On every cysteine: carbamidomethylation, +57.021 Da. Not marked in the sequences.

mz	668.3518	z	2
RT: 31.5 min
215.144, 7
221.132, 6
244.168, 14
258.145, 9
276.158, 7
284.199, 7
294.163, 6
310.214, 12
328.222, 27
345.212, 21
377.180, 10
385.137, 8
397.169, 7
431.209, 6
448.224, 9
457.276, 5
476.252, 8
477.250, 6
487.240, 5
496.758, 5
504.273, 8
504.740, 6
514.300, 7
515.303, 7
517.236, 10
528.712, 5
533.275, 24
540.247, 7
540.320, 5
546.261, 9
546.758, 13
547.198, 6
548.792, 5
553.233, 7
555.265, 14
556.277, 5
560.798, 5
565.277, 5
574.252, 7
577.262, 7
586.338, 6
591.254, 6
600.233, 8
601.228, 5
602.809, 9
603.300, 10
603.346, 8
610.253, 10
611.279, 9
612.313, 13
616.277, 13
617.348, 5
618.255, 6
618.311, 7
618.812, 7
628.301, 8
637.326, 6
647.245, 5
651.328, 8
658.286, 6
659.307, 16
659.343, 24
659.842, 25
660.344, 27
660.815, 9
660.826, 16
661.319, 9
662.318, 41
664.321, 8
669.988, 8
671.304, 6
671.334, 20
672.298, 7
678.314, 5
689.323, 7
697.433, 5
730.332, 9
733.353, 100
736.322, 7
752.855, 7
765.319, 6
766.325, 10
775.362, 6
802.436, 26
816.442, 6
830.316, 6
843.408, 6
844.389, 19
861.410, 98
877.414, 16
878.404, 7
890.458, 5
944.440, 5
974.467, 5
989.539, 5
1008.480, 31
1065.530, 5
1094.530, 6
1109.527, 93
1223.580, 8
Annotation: y2 244.168, y3 345.212, y4 476.252, y5 533.275, y6 662.318, y7 733.353, y8 861.410, y8^2 431.209, y9 1008.480, y9^2 504.740, y10 1109.527, y10^2 555.265, b3 328.222, b5 603.346, y8-NH3 844.389, y10-H2O^2 546.261, y10-NH3^2 546.758, y11-H2O^2 602.809, y11-NH3^2 603.300, b3-H2O 310.214, b4-H2O 457.276, b9-NH3 974.467, parent-H2O^2 659.343, parent-NH3^2 659.842, int(TFQ) 377.180, parent-NH3^2 M+1 660.344
Proposed peptide: LITFQAEGMTPK
Match confidence: secure
Modified residues: none
Calculated monoisotopic mass: 1334.6904 Da
Precursor mass error: -1.0 ppm
Bond coverage: 9 of 11
Measured neutral mass: 1334.689 Da

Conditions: The sample is from Flavobacterium sp. F52. Conditions of this sample: strain: DSM2064 (UW101); material: whole cells; medium: minimal A medium with xyloglucan. Protease used: trypsin. The experiment used Orbitrap Fusion as its mass spectrometer.